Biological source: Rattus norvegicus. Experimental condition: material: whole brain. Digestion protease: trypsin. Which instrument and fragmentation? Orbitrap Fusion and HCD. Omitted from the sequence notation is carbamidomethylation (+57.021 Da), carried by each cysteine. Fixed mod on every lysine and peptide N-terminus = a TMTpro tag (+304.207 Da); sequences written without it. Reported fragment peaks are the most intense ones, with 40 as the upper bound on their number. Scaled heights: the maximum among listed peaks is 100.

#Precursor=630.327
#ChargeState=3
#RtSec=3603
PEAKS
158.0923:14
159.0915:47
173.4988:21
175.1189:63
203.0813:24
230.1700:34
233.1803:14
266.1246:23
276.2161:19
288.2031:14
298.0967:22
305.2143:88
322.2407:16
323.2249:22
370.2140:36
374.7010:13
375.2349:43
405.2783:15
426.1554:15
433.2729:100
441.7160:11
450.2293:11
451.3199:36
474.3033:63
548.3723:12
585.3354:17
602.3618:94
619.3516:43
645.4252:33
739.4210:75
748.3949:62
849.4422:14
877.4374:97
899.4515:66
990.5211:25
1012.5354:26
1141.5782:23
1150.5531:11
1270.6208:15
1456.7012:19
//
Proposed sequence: QWEELCHQVSLR, probability 0.99
Calculated mass: 1887.9586 Da
Matched intensity: 82%
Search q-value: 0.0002
Observed mass: 1887.959 Da
Residues whose order the peaks leave open: none
Assignments:
mz,ion
175.1189,y1
288.2031,y2
375.2349,y3
474.3033,y4
602.3618,y5
739.4210,y6
370.2140,y6++
899.4515,y7
450.2293,y7++
1012.5354,y8
1141.5782,y9
1270.6208,y10
1456.7012,y11
433.2729,b1
619.3516,b2
748.3949,b3
877.4374,b4
990.5211,b5
1150.5531,b6
158.0923,y1-NH3
585.3354,y5-NH3
441.7160,y7-NH3++
405.2783,a1
849.4422,a4
266.1246,int(HQ)
298.0967,int(CH)
426.1554,int(CHQ)
159.0915,Imm-W
305.2143,cleaved tag